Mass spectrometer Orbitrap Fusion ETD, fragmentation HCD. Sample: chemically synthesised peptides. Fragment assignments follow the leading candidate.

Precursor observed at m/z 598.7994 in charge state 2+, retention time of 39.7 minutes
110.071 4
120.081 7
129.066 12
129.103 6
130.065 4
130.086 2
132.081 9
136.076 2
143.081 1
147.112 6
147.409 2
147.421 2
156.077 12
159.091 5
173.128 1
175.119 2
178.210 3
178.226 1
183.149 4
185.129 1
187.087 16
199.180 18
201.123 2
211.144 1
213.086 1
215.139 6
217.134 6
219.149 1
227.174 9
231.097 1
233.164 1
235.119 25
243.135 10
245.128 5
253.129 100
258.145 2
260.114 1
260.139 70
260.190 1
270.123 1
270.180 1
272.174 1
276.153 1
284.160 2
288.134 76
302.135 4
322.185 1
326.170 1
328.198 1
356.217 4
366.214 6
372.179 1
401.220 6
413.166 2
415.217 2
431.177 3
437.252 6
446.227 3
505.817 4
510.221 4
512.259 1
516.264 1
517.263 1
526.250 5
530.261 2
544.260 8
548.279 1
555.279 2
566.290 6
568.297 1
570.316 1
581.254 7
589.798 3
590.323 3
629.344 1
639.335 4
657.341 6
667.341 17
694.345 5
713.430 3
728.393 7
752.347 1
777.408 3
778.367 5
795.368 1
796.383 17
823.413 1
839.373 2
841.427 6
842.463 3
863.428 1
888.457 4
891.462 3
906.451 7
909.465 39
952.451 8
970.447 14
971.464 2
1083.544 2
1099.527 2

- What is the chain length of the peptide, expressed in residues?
  It has 10 residues.

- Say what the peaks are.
  156.077: y1, 253.129: y2, 366.214: y3, 437.252: y4, 566.290: y5, 667.341: y6, 796.383: y7, 909.465: y8, 548.279: y9²⁺, 288.134: b2, 401.220: b3, 530.261: b4, 235.119: y2-H2O, 778.367: y7-H2O, 891.462: y8-H2O, 446.227: y8-H2O²⁺, 270.123: b2-H2O, 260.139: a2, 589.798: prec-H2O²⁺, 183.149: internal LP-CO, 185.129: internal AL, 211.144: internal LP, 213.086: internal ET-H2O, 215.139: internal LE-CO, 231.097: internal ET, 243.135: internal LE, 302.135: internal TEA, 415.217: internal TEAL, 431.177: internal ETEA, 110.071: immonium H, 159.091: immonium W

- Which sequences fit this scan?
  TWLETEALPH (confidence 99%)

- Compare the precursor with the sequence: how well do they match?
  The expected m/z is 598.8009, making the error -2.6 ppm.

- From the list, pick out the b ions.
  b2, b3 and b4.

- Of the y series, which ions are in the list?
  y1, y2, y3, y4, y5, y6, y7, y8 and y9.

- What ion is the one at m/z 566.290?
  Peak at m/z 566.290, assigned y5: the last 5 residues (EALPH), charge 1+.